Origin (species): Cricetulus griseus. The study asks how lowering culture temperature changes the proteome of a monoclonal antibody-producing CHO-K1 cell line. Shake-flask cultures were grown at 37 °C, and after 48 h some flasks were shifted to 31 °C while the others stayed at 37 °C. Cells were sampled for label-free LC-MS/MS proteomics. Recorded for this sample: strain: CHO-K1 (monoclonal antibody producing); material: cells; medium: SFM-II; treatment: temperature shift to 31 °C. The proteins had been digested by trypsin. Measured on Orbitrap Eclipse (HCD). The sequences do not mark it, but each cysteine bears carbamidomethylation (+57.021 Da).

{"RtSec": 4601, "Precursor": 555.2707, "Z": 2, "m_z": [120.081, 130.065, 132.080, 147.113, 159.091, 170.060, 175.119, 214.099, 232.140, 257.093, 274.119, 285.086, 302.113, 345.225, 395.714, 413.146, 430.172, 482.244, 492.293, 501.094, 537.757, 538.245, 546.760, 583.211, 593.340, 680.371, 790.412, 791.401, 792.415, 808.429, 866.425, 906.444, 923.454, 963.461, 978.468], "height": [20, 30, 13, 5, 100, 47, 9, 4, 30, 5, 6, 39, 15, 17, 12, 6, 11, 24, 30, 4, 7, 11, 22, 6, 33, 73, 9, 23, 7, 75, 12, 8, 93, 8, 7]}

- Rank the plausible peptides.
  1) WDQSTFLGR - 99%

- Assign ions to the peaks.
  - 159.091: immonium W
- 923.454: y8
- 808.429: y7
- 680.371: y6
- 593.340: y5
- 232.140: y2
- 492.293: y4
- 791.401: y7-NH3
- 546.760: prec-NH3^2
- 120.081: immonium F
- 345.225: y3
- 302.113: b2
- 395.714: y7-H2O^2
- 430.172: b3
- 790.412: y7-H2O
- 175.119: y1
- 413.146: b3-NH3
- 274.119: a2

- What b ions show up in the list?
  b2 and b3.

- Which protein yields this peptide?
  Sideroflexin-2-like protein (H671_3g9490, A0A061IDI2), residues 95 to 103; number of other genes with the same peptide: 3.

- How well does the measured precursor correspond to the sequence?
  The mass error is -3.0 ppm, as the calculated m/z is 555.2724.